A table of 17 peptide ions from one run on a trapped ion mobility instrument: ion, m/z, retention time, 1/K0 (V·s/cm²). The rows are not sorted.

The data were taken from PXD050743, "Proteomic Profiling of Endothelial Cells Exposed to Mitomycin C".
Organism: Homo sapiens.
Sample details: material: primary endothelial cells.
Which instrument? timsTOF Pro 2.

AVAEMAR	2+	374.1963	15.9	0.768
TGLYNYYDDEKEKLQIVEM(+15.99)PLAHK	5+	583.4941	38.3	0.898
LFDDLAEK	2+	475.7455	25.3	0.819
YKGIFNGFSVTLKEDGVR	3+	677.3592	41.4	0.927
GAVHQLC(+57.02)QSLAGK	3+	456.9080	14.8	0.742
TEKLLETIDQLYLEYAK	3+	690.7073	60.2	0.913
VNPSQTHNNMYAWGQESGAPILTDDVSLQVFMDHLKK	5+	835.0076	57.3	1.029
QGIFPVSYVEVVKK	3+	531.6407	44.0	0.822
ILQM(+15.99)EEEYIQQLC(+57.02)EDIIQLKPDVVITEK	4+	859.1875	61.8	1.030
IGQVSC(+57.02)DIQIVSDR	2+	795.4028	30.3	1.061
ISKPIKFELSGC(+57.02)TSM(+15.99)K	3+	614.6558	20.5	0.893
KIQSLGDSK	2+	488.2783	7.2	0.848
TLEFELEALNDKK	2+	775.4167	38.7	1.097
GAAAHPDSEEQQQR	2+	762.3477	5.5	0.973
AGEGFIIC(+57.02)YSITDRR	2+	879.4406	38.2	1.137
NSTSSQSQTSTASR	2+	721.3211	5.5	0.961
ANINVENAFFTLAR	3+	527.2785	55.0	0.821